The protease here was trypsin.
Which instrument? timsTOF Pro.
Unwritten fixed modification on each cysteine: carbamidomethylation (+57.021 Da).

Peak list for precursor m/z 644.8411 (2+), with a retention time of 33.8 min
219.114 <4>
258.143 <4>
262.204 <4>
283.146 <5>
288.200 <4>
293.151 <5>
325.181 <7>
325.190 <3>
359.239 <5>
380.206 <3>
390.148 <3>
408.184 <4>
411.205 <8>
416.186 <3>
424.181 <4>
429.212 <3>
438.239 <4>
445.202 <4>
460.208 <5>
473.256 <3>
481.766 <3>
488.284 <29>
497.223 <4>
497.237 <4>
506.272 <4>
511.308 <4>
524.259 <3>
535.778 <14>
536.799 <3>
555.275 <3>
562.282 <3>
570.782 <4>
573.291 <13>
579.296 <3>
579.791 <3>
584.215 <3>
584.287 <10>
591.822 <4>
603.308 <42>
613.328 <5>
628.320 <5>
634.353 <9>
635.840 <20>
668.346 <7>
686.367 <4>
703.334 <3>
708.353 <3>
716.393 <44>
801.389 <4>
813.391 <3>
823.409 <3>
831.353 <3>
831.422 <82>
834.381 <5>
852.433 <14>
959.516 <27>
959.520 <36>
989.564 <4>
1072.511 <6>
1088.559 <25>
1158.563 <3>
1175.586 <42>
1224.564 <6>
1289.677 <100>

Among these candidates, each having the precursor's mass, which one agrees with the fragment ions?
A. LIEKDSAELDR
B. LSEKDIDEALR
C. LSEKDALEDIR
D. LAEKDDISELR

Choice B (LSEKDIDEALR). Per candidate, the matched b and y ions number 3 for A, 12 for B, 7 for C and 2 for D.

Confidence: almost certain
Explained peaks:
m/z 258.143: internal EK
m/z 288.200: y2
m/z 293.151: y5-H2O^2+
m/z 359.239: y3
m/z 488.284: y4
m/z 535.778: y9-H2O^2+
m/z 555.275: b5-H2O
m/z 573.291: b5
m/z 579.296: y10-H2O^2+
m/z 579.791: y10-NH3^2+
m/z 603.308: y5
m/z 635.840: precursor-H2O^2+
m/z 686.367: b6
m/z 716.393: y6
m/z 801.389: b7
m/z 831.422: y7
m/z 959.516: y8
m/z 1088.559: y9
m/z 1158.563: y10-NH3
m/z 1175.586: y10